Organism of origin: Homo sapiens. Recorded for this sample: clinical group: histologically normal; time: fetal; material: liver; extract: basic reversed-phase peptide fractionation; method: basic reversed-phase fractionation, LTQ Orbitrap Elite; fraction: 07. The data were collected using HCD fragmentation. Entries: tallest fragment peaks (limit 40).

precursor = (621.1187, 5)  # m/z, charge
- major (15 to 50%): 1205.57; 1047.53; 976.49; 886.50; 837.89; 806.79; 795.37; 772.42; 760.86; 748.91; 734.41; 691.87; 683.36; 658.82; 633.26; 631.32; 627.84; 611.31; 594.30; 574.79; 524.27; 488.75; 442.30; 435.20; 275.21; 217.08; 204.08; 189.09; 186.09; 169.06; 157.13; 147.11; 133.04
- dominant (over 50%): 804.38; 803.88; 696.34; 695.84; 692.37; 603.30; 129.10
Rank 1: KLTVENSPKQEAGISEGQGTAGEEEEKKK
Conf.: 0.90
Lower-ranked matches: none
PTMs: none | Molecular formula: C129H217N37O51 | Theoretical neutral mass: 3100.5524 Da | Error: +1.5 ppm | Explained intensity: 74% | Backbone bonds with an ion: 12 of 28 | From protein: Density-regulated protein (DENR, O43583) | Protein positions: 67-95 | Protein's organism: Homo sapiens | Order not fixed by the main ion series: K1-V4, E5-S7, P8-E11, A12-G13, S15-E16, G17-Q18, G22-K27
Annotated peaks: 129.10 -> y_1-H2O; 147.11 -> y_1; 186.09 -> internal GQ; 189.09 -> internal SE-CO; 217.08 -> internal SE; 275.21 -> y_2; 442.30 -> b_4; 488.75 -> y_8++; 524.27 -> y_9++; 574.79 -> y_10++; 594.30 -> y_11-H2O++; 603.30 -> y_11++; 611.31 -> internal PKQEAG; 627.84 -> b_11++; 658.82 -> y_12-NH3++; 691.87 -> b_13++; 692.37 -> b_13++ isotope; 695.84 -> y_13++; 696.34 -> y_13++ isotope; 772.42 -> b_7; 795.37 -> y_15-NH3++; 803.88 -> y_15++; 804.38 -> y_15++ isotope; 976.49 -> y_8; 1047.53 -> y_9